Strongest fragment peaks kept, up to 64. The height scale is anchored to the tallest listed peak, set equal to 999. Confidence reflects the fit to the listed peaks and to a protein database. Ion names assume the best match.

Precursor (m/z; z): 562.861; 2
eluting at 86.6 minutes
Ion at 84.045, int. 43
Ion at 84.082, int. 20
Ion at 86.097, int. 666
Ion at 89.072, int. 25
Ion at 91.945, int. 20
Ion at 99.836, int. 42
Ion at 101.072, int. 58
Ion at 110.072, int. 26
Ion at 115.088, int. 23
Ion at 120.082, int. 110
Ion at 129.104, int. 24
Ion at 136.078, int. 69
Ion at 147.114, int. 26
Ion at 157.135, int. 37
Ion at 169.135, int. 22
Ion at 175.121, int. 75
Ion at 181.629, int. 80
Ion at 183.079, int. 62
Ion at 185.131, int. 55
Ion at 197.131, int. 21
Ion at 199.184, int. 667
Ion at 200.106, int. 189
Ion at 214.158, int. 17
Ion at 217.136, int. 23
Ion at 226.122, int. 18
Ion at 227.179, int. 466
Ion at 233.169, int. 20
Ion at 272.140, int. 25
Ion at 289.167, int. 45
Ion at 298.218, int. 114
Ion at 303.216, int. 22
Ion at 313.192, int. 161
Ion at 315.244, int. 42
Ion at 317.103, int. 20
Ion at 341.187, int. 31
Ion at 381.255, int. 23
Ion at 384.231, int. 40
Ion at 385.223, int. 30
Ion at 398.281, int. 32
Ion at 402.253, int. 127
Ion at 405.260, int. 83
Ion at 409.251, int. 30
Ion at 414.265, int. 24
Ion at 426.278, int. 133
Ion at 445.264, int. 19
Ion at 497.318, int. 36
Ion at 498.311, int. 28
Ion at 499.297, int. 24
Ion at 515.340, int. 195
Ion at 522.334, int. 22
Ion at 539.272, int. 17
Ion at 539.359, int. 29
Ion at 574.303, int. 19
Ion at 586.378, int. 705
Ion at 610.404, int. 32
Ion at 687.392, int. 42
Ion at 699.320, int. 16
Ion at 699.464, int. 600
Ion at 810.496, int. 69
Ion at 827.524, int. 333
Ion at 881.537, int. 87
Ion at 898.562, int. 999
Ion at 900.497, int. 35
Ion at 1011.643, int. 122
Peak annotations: {"y1 +R": 175.121, "y2 +N": 289.167, "y3 +L": 402.253, "y4 +L": 515.340, "y5 +A": 586.378, "y6 +I": 699.464, "y7 +Q": 827.524, "y7++": 414.265, "y8 +A": 898.562, "y9 +L": 1011.643, "b2 +IL": 227.179, "b3 +A": 298.218, "b4 +Q": 426.278, "b5 +I": 539.359, "b6 +A": 610.404, "y2-NH3": 272.140, "y3-NH3": 385.223, "y4-NH3": 498.311, "y7-NH3": 810.496, "y8-NH3": 881.537, "b4-NH3": 409.251, "b5-NH3": 522.334, "a2": 199.184, "a4": 398.281, "int(LA-CO)": 157.135, "int(LA)": 185.131, "int(AQ)": 200.106, "int(LAQ)": 313.192, "int(AQIA)": 384.231, "immonium Q-NH3": 84.045, "immonium L/I": 86.097, "immonium Q": 101.072}
Assignment: ILAQIALLNR (99%)
Chemical formula: C51H93N15O13
Calculated monoisotopic mass: 1123.7077 Da
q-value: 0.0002
Protein: Large ribosomal subunit protein bL20c (rpl20, P56794)
Observed mass: 1123.707 Da

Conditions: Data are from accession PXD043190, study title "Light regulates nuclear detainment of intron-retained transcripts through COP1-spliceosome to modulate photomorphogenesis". The biological material was derived from Arabidopsis thaliana. Sample details: genotype: DCS3 overexpression (HA tag); treatment: immunoprecipitation bait DCS3 (HA tag). The enzyme used for digestion was trypsin. The instrument was Orbitrap Fusion, and the fragmentation method was HCD.